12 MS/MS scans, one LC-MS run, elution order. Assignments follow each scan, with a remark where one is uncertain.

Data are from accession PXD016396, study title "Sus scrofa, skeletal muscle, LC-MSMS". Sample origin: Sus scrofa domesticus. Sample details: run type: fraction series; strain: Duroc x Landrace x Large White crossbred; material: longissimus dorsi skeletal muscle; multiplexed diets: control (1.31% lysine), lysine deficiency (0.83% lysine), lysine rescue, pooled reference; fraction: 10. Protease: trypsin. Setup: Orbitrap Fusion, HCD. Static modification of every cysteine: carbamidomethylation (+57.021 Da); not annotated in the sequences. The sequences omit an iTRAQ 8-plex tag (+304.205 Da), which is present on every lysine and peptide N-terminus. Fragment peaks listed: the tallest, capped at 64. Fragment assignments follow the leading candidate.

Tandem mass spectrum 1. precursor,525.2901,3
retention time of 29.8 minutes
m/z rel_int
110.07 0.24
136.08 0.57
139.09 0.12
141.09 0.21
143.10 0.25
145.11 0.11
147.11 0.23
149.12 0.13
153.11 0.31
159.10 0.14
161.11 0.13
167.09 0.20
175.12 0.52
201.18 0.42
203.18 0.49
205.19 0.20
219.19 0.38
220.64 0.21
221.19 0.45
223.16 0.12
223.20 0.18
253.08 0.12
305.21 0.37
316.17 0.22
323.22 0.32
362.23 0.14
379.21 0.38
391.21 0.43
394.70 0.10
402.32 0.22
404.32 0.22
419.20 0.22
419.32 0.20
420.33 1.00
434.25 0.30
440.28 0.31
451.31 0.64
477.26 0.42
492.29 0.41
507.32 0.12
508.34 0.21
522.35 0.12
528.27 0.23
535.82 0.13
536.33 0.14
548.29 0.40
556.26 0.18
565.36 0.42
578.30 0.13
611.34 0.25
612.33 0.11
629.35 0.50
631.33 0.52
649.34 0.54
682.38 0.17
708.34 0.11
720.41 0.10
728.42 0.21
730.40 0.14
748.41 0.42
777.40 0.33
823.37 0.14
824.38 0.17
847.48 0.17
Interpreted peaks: [(451.31, "y1"), (611.34, "y2"), (682.38, "y3"), (362.23, "b1"), (477.26, "b2"), (548.29, "b3"), (649.34, "b4"), (777.40, "b5"), (631.33, "b4-H2O")]
Ranking: {"GDATQLACK selected as M+2": "confident"}
Modified residues: only the fixed ones | Explained intensity: 19% | Residues whose order the peaks leave open: none

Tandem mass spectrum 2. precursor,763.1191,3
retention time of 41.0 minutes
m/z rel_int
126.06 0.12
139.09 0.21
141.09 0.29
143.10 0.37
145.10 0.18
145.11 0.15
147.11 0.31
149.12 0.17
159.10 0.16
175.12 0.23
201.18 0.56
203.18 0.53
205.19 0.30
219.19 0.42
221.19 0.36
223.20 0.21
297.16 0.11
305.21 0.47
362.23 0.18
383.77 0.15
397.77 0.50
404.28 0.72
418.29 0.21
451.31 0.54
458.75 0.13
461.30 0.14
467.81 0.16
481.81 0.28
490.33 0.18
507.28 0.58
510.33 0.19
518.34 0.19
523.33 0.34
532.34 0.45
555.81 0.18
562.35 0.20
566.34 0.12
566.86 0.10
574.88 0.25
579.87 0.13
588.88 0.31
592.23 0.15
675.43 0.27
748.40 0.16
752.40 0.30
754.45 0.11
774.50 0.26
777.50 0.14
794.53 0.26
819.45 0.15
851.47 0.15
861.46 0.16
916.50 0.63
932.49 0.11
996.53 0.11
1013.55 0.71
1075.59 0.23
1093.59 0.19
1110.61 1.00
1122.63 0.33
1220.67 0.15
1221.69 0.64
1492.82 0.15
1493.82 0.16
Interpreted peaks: [(175.12, "y1"), (748.40, "y6"), (819.45, "y7"), (916.50, "y8"), (458.75, "y8 2+"), (1013.55, "y9"), (507.28, "y9 2+"), (1110.61, "y10"), (555.81, "y10 2+"), (1492.82, "y14"), (362.23, "b1"), (794.53, "b2"), (397.77, "b2 2+"), (481.81, "b4 2+"), (532.34, "b5 2+"), (588.88, "b6 2+"), (996.53, "y9-NH3"), (1093.59, "y10-NH3"), (777.50, "b2-NH3"), (523.33, "b5-H2O 2+"), (579.87, "b6-H2O 2+"), (297.16, "int(PAQ)"), (1493.82, "y14 M+1")]
Ranking: {"GKPATLPPPAQVQAFR selected as M+1": "confident"}
Modified residues: only the fixed ones | Explained intensity: 40% | Residues whose order the peaks leave open: P3-A4, Q11-F15

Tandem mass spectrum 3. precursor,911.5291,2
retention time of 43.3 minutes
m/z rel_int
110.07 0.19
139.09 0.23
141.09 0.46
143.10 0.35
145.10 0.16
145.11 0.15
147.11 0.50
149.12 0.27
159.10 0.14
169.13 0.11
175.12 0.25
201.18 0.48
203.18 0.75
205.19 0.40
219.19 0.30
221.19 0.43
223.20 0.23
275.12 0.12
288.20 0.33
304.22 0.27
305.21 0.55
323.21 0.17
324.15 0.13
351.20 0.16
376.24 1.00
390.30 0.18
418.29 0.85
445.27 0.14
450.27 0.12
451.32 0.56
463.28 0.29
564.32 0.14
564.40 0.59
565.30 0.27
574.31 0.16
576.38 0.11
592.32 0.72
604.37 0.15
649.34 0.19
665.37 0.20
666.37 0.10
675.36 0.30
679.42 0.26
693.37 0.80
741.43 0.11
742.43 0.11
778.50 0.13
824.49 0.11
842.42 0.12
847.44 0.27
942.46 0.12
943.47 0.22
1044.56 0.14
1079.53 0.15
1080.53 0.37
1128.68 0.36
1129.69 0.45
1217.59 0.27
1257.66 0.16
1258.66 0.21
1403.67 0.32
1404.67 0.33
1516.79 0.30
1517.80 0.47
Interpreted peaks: [(451.32, "y1"), (564.40, "y2"), (679.42, "y3"), (778.50, "y4"), (1128.68, "y8"), (376.24, "b1"), (463.28, "b2"), (592.32, "b3"), (693.37, "b4"), (847.44, "b6"), (1257.66, "b10"), (445.27, "b2-H2O"), (574.31, "b3-H2O"), (675.36, "b4-H2O"), (665.37, "a4"), (351.20, "int(PGPV)"), (450.27, "int(PGPVV)"), (1129.69, "y8 M+1"), (1258.66, "b10 M+1")]
Ranking: {"ASETPGPVVDLK selected as M+1": "confident"}
Modified residues: only the fixed ones | Explained intensity: 36% | Residues whose order the peaks leave open: P5-G6, P7-V8

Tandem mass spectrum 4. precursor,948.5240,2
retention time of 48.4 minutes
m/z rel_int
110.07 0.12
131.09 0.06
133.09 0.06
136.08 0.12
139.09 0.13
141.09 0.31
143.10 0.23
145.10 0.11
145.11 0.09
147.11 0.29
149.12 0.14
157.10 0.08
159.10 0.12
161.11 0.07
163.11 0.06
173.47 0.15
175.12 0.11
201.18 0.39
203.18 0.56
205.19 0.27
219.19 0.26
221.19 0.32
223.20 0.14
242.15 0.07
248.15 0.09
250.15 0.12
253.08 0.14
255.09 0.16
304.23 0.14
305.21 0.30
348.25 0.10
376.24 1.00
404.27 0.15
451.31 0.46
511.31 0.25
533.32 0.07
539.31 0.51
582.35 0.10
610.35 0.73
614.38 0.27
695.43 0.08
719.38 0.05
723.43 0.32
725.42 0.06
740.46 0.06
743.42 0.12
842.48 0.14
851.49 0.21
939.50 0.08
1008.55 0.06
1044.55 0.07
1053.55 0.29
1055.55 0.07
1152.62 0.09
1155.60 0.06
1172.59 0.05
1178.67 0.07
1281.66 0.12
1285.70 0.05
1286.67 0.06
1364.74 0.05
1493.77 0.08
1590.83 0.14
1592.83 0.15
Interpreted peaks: [(451.31, "y1"), (614.38, "y2"), (743.42, "y3"), (842.48, "y4"), (1044.55, "y6"), (1285.70, "y8"), (376.24, "b1"), (539.31, "b2"), (610.35, "b3"), (723.43, "b4"), (851.49, "b5"), (1053.55, "b7"), (1152.62, "b8"), (1281.66, "b9"), (725.42, "y3-H2O"), (348.25, "a1"), (511.31, "a2"), (582.35, "a3"), (695.43, "a4"), (939.50, "precursor-NH3 2+"), (242.15, "int(LQ)"), (136.08, "imm. Y")]
Ranking: {"AYALQSDVEYK selected as M+1": "confident"}
Modified residues: only the fixed ones | Explained intensity: 46% | Residues whose order the peaks leave open: S6-D7

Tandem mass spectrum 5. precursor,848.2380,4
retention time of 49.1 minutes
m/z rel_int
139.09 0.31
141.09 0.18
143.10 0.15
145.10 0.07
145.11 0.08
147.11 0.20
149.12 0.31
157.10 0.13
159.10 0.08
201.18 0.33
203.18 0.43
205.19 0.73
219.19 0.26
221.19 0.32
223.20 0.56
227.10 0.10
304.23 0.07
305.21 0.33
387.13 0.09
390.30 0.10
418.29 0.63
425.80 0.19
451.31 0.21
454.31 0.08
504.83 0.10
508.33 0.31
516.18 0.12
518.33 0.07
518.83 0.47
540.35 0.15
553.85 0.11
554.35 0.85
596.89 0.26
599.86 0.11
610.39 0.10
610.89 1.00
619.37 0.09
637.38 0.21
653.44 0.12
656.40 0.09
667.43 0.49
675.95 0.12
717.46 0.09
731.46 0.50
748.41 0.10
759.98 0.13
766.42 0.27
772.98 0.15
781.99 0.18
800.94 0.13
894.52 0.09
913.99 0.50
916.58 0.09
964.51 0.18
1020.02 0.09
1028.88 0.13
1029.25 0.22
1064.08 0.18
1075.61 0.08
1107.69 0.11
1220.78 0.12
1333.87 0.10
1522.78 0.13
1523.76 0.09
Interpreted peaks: [(451.31, "y1"), (508.33, "y2"), (637.38, "y3"), (766.42, "y4"), (599.86, "y5 2+"), (656.40, "y6 2+"), (800.94, "y8 2+"), (913.99, "y10 2+"), (964.51, "y11 2+"), (418.29, "b1"), (425.80, "b2 2+"), (454.31, "b3 2+"), (518.83, "b4 2+"), (1107.69, "b5"), (554.35, "b5 2+"), (1220.78, "b6"), (610.89, "b6 2+"), (1333.87, "b7"), (667.43, "b7 2+"), (731.46, "b8 2+"), (781.99, "b9 2+"), (619.37, "y3-H2O"), (748.41, "y4-H2O"), (1020.02, "y12-NH3 2+"), (772.98, "b9-H2O 2+"), (390.30, "a1"), (227.10, "int(PE)"), (387.13, "int(PEC)"), (516.18, "int(PECE)")]
Ranking: {"LKGEALLQTPECEIKEEGK selected as M+1": "confident"}
Modified residues: only the fixed ones | Explained intensity: 53% | Residues whose order the peaks leave open: P10-E11, C12-E13

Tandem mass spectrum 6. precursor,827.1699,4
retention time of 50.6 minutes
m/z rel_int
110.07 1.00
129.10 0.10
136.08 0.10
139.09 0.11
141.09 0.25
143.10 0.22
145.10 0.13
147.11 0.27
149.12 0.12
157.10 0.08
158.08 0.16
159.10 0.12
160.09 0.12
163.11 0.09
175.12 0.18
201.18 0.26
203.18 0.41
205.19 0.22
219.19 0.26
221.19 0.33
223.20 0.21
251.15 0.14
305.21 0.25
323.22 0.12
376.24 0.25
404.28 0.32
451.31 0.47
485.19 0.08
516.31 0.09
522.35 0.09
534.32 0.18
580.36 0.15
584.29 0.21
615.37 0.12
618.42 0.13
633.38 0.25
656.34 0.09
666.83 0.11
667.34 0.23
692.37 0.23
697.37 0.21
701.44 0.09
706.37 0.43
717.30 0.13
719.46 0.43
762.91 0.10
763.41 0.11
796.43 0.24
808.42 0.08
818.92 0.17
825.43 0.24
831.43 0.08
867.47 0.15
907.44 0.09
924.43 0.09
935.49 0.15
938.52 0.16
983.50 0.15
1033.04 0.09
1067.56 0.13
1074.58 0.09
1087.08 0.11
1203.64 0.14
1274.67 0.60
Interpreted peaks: [(451.31, "y1"), (580.36, "y2"), (796.43, "y4"), (867.47, "y5"), (376.24, "b1"), (534.32, "b3"), (633.38, "b4"), (818.92, "b12 2+"), (983.50, "b15 2+"), (1033.04, "b16 2+"), (692.37, "y3-NH3"), (516.31, "b3-H2O"), (615.37, "b4-H2O"), (110.07, "imm. H")]
Ranking: {"AASVPVEFQEHHLSEVQNMASEEK selected as M+1": "likely", "AASVPVEFQEHHLSEVQN[Deamidated]MASEEK": "unlikely"}
The 1 Da shift has two readings: isotope or deamidation.

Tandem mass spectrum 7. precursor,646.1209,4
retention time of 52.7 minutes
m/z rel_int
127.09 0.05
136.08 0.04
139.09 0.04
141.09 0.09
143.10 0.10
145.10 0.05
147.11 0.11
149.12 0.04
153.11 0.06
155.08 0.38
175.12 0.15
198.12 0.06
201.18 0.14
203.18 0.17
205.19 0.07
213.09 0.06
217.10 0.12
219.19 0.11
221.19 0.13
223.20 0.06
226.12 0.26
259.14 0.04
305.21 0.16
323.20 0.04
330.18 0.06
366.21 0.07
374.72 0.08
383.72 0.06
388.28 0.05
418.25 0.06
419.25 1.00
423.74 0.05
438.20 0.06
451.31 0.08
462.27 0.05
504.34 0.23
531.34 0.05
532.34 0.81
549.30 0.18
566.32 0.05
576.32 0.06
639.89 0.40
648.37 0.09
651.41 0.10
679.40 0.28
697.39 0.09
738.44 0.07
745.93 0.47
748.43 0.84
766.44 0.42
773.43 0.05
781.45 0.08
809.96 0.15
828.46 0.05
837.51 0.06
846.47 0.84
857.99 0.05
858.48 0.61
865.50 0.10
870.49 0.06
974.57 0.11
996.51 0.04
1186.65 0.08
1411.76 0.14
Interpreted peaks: [(175.12, "y1"), (462.27, "y4"), (549.30, "y5"), (648.37, "y6"), (846.47, "y8"), (423.74, "y8 2+"), (639.89, "y9 2+"), (697.39, "y10 2+"), (745.93, "y11 2+"), (781.45, "y12 2+"), (809.96, "y13 2+"), (858.48, "y14 2+"), (419.25, "b1"), (532.34, "b2"), (679.40, "b3"), (766.44, "b4"), (865.50, "b5"), (259.14, "y2-NH3"), (366.21, "y7-H2O 2+"), (828.46, "y8-H2O"), (748.43, "b4-H2O"), (504.34, "a2"), (651.41, "a3"), (738.44, "a4"), (837.51, "a5"), (127.09, "int(PG-CO)"), (155.08, "int(PG)"), (213.09, "int(PD)"), (226.12, "int(PGA)"), (438.20, "int(PGAPD)"), (870.49, "int(PGAPDK)")]
Ranking: {"NLFSVPGAPDKPTVSSVTR selected as M+1": "confident"}
Modified residues: only the fixed ones | Explained intensity: 76% | Residues whose order the peaks leave open: P12-T13, S16-T18

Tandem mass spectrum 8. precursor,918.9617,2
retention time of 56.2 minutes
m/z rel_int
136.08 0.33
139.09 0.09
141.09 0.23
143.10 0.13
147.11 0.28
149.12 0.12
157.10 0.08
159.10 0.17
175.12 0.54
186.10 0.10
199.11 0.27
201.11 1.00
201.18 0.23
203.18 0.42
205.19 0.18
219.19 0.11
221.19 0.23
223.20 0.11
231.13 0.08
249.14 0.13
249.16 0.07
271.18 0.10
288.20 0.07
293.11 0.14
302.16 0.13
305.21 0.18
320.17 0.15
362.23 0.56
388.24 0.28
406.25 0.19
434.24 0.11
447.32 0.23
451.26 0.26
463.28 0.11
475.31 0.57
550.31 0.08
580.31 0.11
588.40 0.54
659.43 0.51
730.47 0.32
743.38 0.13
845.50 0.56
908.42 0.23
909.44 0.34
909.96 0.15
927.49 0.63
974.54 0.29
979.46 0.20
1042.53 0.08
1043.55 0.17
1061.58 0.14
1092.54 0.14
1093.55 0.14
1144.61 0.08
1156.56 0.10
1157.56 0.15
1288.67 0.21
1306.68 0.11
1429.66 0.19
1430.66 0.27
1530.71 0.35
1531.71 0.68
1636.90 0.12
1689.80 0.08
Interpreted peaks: [(175.12, "y1"), (288.20, "y2"), (451.26, "y3"), (580.31, "y4"), (743.38, "y5"), (927.49, "y7"), (1042.53, "y8"), (1156.56, "y9"), (1429.66, "y12"), (406.25, "b1"), (463.28, "b2"), (550.31, "b3"), (908.42, "b6"), (979.46, "b7"), (1092.54, "b8"), (271.18, "y2-NH3"), (434.24, "y3-NH3"), (1530.71, "b11-NH3"), (909.44, "precursor-NH3 2+"), (136.08, "imm. Y"), (1093.55, "b8 M+1"), (1157.56, "y9 M+1"), (1430.66, "y12 M+1"), (1531.71, "b11-NH3 M+1")]
Ranking: {"TGSENDALYEYLR selected as M+2": "confident"}
Modified residues: only the fixed ones | Explained intensity: 37% | Source protein: C-type lectin domain family 3 member B (CLEC3B, A0A4X1TEJ3) | Protein's organism: Sus scrofa | Residues whose order the peaks leave open: none

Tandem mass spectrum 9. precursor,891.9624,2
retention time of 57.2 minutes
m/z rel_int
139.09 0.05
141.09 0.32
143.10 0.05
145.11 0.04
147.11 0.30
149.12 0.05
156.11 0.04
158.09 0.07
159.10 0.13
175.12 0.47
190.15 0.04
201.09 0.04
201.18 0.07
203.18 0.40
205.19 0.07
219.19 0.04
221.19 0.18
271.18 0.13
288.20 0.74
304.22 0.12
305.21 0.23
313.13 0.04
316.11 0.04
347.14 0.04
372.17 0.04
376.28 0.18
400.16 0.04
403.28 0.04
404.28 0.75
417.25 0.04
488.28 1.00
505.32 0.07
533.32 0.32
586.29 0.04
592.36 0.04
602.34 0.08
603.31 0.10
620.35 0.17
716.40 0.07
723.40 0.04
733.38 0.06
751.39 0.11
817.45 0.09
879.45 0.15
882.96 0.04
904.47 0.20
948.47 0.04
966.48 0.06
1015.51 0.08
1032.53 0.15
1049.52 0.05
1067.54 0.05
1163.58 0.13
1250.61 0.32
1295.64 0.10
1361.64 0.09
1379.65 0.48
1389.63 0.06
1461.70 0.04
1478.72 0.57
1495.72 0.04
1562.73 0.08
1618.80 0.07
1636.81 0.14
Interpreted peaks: [(175.12, "y1"), (288.20, "y2"), (417.25, "y3"), (488.28, "y4"), (603.31, "y5"), (716.40, "y6"), (817.45, "y7"), (904.47, "y8"), (1032.53, "y9"), (1163.58, "y10"), (1250.61, "y11"), (1379.65, "y12"), (404.28, "b1"), (533.32, "b2"), (620.35, "b3"), (751.39, "b4"), (879.45, "b5"), (966.48, "b6"), (1067.54, "b7"), (1295.64, "b9"), (1495.72, "b11"), (158.09, "y1-NH3"), (271.18, "y2-NH3"), (586.29, "y5-NH3"), (1015.51, "y9-NH3"), (1361.64, "y12-H2O"), (602.34, "b3-H2O"), (733.38, "b4-H2O"), (948.47, "b6-H2O"), (1049.52, "b7-H2O"), (1478.72, "b11-NH3"), (376.28, "a1"), (505.32, "a2"), (592.36, "a3"), (723.40, "a4"), (882.96, "precursor-H2O 2+"), (201.09, "int(AE)"), (316.11, "int(DAE)"), (347.14, "int(SMQ)")]
Ranking: {"VESMQSTLDAEIR": "confident"}
Modified residues: only the fixed ones | Explained intensity: 73% | Residues whose order the peaks leave open: none

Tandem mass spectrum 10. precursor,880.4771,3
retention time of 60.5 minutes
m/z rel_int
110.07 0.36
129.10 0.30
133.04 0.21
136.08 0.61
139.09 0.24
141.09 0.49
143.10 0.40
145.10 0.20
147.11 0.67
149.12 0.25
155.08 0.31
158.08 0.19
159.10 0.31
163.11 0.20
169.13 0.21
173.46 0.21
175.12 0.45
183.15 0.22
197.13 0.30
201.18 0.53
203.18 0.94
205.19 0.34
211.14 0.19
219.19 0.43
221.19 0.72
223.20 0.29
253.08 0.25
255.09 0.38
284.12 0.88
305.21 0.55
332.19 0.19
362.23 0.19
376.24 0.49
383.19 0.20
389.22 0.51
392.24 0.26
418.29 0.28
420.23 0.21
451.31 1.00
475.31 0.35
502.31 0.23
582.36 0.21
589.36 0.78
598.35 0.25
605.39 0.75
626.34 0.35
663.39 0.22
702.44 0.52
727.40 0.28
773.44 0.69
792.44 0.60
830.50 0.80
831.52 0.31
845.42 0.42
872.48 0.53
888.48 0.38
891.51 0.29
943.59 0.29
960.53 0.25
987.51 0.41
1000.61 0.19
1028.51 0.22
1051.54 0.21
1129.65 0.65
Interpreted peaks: [(451.31, "y1"), (598.35, "y2"), (727.40, "y3"), (376.24, "b1"), (475.31, "b2"), (589.36, "b3"), (702.44, "b4"), (830.50, "b6"), (943.59, "b7"), (1000.61, "b8"), (1129.65, "b9"), (663.39, "y3-CH4SO"), (284.12, "int(GEP)"), (383.19, "int(PGEV)")]
Ranking: {"AVNIAGIGEPGEVTDAIEM[Oxidation]K selected as M+1": "likely", "AVNIAGIGEP[Oxidation]GEVTDAIEMK selected as M+1": "unlikely"}
Too few site-determining ions to place the modification firmly.

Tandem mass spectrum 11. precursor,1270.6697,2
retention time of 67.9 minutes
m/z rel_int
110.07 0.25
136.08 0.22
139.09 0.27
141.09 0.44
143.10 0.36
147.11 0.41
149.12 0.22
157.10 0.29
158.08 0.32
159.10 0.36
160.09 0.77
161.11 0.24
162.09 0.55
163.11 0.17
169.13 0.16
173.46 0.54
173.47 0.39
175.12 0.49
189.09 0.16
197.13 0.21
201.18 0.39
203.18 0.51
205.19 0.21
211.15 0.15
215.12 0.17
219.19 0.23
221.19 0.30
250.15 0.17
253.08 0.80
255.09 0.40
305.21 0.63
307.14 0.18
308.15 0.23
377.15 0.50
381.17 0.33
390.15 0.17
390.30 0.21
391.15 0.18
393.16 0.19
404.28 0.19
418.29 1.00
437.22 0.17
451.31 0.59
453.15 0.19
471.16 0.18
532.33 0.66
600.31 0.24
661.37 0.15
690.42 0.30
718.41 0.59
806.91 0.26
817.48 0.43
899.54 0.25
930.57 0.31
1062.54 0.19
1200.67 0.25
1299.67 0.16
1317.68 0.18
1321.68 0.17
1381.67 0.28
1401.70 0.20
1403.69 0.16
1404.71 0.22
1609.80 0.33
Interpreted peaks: [(175.12, "y1"), (1381.67, "y12"), (1609.80, "y14"), (418.29, "b1"), (532.33, "b2"), (718.41, "b3"), (817.48, "b4"), (930.57, "b5"), (390.30, "a1"), (690.42, "a3"), (136.08, "imm. Y")]
Ranking: {"LNWVIVEGECPTLSYVVTR selected as M+1": "likely"}

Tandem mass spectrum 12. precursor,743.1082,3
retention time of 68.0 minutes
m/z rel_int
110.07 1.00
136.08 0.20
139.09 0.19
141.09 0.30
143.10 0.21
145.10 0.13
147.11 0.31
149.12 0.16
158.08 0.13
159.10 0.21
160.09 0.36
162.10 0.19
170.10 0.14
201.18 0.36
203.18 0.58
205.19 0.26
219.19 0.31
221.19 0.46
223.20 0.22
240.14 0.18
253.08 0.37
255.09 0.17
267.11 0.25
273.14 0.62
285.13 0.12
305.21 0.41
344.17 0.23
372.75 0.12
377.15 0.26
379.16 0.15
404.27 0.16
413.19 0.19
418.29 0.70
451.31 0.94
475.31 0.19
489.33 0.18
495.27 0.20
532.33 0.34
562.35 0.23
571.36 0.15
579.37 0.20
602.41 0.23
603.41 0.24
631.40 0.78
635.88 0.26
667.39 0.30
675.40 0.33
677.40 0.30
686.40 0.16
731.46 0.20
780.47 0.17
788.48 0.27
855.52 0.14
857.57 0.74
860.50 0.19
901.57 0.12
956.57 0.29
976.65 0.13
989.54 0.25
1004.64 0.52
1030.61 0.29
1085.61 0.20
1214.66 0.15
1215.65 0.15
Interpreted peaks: [(451.31, "y1"), (667.39, "y3"), (780.47, "y4"), (418.29, "b1"), (489.33, "b2"), (602.41, "b3"), (731.46, "b4"), (860.50, "b5"), (989.54, "b6"), (562.35, "y2-H2O"), (1214.66, "b9-H2O"), (305.21, "whole tag"), (603.41, "b3 M+1"), (1215.65, "b9-H2O M+1")]
Ranking: {"LALEEEAATVLISEK selected as M+3": "probable"}
Modified residues: only the fixed ones | Explained intensity: 24% | Residues whose order the peaks leave open: A7-L11, S13-E14